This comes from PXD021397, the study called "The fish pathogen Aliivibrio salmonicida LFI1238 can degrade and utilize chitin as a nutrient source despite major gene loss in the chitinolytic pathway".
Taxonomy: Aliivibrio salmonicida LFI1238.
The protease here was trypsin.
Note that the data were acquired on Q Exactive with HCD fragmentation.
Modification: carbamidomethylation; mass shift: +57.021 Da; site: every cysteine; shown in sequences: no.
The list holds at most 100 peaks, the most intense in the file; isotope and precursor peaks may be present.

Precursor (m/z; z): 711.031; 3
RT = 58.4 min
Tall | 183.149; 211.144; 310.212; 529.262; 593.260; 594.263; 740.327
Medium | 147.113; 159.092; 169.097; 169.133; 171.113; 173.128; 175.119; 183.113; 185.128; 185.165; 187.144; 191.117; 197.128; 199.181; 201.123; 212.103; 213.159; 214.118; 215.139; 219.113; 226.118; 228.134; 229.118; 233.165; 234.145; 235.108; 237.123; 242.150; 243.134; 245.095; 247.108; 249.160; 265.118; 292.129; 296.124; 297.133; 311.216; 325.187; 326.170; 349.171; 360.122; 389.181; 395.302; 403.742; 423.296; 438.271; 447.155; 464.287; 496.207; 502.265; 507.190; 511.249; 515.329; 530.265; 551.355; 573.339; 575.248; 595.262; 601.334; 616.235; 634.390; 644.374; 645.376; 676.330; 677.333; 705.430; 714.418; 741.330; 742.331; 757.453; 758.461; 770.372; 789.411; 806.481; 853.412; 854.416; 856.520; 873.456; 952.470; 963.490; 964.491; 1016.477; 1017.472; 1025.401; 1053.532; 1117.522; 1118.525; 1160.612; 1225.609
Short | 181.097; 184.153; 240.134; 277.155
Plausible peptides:
1. GAYPLVLQTATYLFPM[+15.9949]DSK (99%)
Modified residues: oxidation on M16
Molecular formula: C99H151N21O29S
Monoisotopic mass: 2130.0707 Da
Matched intensity: 52%
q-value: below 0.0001
Species: Aliivibrio salmonicida
Order not fixed by the main ion series: G1-Y3, Q8-A10
Peaks accounted for:
m/z 147.113: y1
m/z 234.145: y2
m/z 349.171: y3
m/z 496.207: y4
m/z 593.260: y5
m/z 297.133: y5^2
m/z 740.327: y6
m/z 853.412: y7
m/z 1016.477: y8
m/z 1117.522: y9
m/z 292.129: b3
m/z 389.181: b4
m/z 502.265: b5
m/z 601.334: b6
m/z 714.418: b7
m/z 529.262: y5-CH4SO
m/z 575.248: y5-H2O
m/z 676.330: y6-CH4SO
m/z 789.411: y7-CH4SO
m/z 1225.609: y11-CH4SO
m/z 573.339: a6
m/z 310.212: PLV internal
m/z 360.122: PM[+15.9949]D internal
m/z 423.296: PLVL internal
m/z 447.155: PM[+15.9949]DS internal
m/z 507.190: FPM[+15.9949]D internal
m/z 551.355: PLVLQ internal
m/z 311.216: PLV internal isotope
m/z 530.265: y5-CH4SO isotope
m/z 594.263: y5 isotope
m/z 595.262: y5 2nd isotope
m/z 677.333: y6-CH4SO isotope
m/z 741.330: y6 isotope
m/z 742.331: y6 2nd isotope
m/z 854.416: y7 isotope
m/z 1017.472: y8 isotope
m/z 1118.525: y9 isotope